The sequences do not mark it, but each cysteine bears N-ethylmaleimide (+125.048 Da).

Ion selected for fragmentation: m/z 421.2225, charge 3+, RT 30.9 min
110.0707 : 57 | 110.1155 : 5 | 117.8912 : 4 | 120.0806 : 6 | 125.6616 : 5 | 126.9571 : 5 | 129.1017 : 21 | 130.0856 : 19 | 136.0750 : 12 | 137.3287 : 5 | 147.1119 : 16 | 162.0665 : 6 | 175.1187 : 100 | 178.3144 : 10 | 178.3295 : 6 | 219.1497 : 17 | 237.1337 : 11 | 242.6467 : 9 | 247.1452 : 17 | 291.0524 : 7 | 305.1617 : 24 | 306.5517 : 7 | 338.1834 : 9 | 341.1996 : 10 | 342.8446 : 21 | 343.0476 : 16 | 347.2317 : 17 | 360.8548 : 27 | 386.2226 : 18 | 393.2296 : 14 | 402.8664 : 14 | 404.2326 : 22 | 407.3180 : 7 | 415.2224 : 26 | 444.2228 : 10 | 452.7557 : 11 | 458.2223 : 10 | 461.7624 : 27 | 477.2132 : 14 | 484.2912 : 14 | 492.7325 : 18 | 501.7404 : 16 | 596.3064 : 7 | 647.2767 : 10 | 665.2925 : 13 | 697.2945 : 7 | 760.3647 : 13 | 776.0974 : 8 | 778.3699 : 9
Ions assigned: {"110.0707": "H immonium", "129.1017": "y1-H2O", "130.0856": "y1-NH3", "147.1119": "y1", "237.1337": "internal VH", "242.6467": "y4^2", "338.1834": "internal VHT", "341.1996": "y9^3", "347.2317": "y3", "393.2296": "y7^2", "415.2224": "precursor-H2O^3", "452.7557": "y8-H2O^2", "458.2223": "b8^2", "461.7624": "y8^2", "477.2132": "b4", "484.2912": "y4", "492.7325": "b9-H2O^2", "501.7404": "b9^2", "647.2767": "b6-H2O", "665.2925": "b6", "760.3647": "b7-H2O", "778.3699": "b7"}
Proposed peptide: (pyro)-QEVHTSLHSIK
Confidence in the match: firm, 99%
Explained intensity: 48%; Measured neutral mass: 1260.646 Da

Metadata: The study's record names Yarrowia lipolytica and Rhodotorula toruloides. The sample: strain: IFO0880; material: cells; method: label-free data-dependent acquisition, Orbitrap Fusion Lumos. Protein cleavage by trypsin. The technique used to fragment the peptides was HCD.